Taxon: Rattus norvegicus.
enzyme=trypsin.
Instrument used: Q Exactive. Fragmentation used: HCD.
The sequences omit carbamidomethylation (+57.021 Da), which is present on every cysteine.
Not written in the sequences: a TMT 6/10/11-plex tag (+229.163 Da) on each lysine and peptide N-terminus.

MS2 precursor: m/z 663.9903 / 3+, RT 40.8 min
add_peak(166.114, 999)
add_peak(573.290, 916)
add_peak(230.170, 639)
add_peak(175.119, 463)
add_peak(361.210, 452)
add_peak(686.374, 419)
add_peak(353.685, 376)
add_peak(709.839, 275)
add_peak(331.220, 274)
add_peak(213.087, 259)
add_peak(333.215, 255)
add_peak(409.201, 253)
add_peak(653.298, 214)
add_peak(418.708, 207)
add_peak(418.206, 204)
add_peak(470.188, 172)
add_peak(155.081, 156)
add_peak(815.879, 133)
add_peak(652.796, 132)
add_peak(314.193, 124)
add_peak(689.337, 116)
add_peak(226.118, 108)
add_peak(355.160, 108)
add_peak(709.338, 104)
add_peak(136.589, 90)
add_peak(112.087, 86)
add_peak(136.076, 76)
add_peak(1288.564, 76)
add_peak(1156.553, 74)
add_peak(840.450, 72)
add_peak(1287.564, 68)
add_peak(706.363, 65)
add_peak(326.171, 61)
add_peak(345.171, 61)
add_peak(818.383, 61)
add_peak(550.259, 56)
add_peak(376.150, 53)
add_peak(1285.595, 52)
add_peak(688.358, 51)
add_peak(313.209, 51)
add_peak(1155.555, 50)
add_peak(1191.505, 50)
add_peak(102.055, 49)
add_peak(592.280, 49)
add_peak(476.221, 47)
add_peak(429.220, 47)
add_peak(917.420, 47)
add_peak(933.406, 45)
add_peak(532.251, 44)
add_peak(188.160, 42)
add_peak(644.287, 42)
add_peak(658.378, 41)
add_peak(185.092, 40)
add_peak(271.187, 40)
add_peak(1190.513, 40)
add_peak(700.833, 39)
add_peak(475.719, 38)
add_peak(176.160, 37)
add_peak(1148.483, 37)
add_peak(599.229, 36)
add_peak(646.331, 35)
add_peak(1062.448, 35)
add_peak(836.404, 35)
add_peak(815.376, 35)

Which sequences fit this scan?
1) MPDLPGAEDEPYDRR 99%

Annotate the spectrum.
102.055 imm E; 112.087 imm R-NH3; 136.076 imm Y; 155.081 internal-PG; 166.114 y2 2+; 175.119 y1; 185.092 internal-PD-CO; 213.087 internal-PD; 226.118 internal-PGA; 230.170 whole tag; 313.209 y2-H2O; 314.193 y2-NH3; 326.171 internal-PDL; 331.220 y2; 333.215 a1; 345.171 y5-NH3 2+; 353.685 y5 2+; 355.160 internal-PGAE; 361.210 b1; 376.150 internal-PYD; 409.201 y6-H2O 2+; 418.206 y6 2+; 418.708 y6 2+ isotope; 429.220 y3-NH3; 470.188 internal-PGAED; 475.719 y7 2+; 532.251 internal-PYDR; 573.290 b3; 592.280 y4-NH3; 599.229 internal-PGAEDE; 644.287 y11-NH3 2+; 652.796 y11 2+; 658.378 a4; 686.374 b4; 688.358 y5-H2O; 689.337 y5-NH3; 706.363 y5; 709.338 y12 2+; 815.376 y14 2+; 818.383 y6-NH3; 840.450 b6; 933.406 y7-NH3; 1062.448 y8-NH3; 1155.555 b9; 1190.513 y10-NH3; 1287.564 y11-NH3; 1288.564 y11-NH3 isotope

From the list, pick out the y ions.
y1, y2, y5, y6, y7, y11, y12 and y14.

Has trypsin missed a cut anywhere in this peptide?
Total missed: 1 (after R14).